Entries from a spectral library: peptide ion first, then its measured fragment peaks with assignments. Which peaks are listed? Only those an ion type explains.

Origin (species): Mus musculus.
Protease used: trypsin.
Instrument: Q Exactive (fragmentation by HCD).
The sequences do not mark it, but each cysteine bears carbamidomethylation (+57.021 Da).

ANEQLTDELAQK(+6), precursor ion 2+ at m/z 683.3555
101.071 140 imm(Q)
102.055 102 imm(E)
135.122 137 y_1-H2O
136.106 98 y_1-NH3
153.133 255 y_1
158.092 77 a_2
169.061 298 b_2-NH3
186.087 736 b_2
240.098 251 internal-EQ-H2O
242.149 104 internal-QL
244.092 130 internal-NE
258.108 211 internal-EQ
263.180 165 y_2-H2O
264.163 199 y_2-NH3
281.192 236 y_2
297.118 110 b_3-H2O
298.103 263 b_3-NH3
315.129 440 b_3
346.125 104 internal-TDE
352.228 431 y_3
372.150 120 internal-NEQ
426.162 140 b_4-NH3
443.188 141 b_4
459.209 105 internal-LTDE
465.310 207 y_4
517.287 80 y_9-H2O^2
556.267 88 b_5
594.352 149 y_5
709.381 355 y_6
810.429 999 y_7
905.499 81 y_8-H2O
923.513 676 y_8
1034.551 190 y_9-NH3
1051.580 210 y_9
1180.600 142 y_10
P(correct): 99%

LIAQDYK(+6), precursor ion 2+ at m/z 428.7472
86.097 999 imm(L/I)
88.040 25 imm(D)
101.071 35 imm(Q)
135.122 46 y_1-H2O
136.076 21 imm(Y)
136.106 13 y_1-NH3
153.133 69 y_1
199.180 492 a_2
200.103 51 internal-AQ
227.175 71 b_2
244.093 21 internal-QD
315.130 132 internal-AQD
316.195 195 y_2
431.222 72 y_3
542.255 12 y_4-NH3
559.284 25 y_4
630.318 330 y_5
P(correct): 99%

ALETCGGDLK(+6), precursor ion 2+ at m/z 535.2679
74.061 41 imm(T)
84.045 96 imm(E-H2O)
86.097 999 imm(L/I)
102.055 130 imm(E)
153.133 67 y_1
157.133 900 a_2
185.128 353 b_2
266.216 187 y_2
390.107 74 internal-CGGD
495.290 126 y_5
526.263 188 parent-H2O^2
655.314 162 y_6
756.364 252 y_7
867.395 118 y_8-H2O
885.403 221 y_8
P(correct): 99%

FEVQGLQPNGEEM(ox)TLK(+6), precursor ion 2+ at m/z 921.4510
228.134 70 internal-VQ
249.122 258 a_2
277.117 751 b_2
285.157 69 internal-VQG
299.171 155 internal-QGL
358.178 55 b_3-H2O
376.187 74 b_3
427.227 55 internal-QGLQ
487.220 171 b_4-NH3
504.244 41 b_4
514.293 75 y_4
561.266 61 b_5
643.341 61 y_5
976.497 410 y_9-CH4SO
1040.501 999 y_9
1150.547 57 y_10-H2O
1151.530 223 y_10-NH3
1168.565 59 y_10
1274.662 83 y_12-CH4SO
1338.654 208 y_12
P(correct): 99%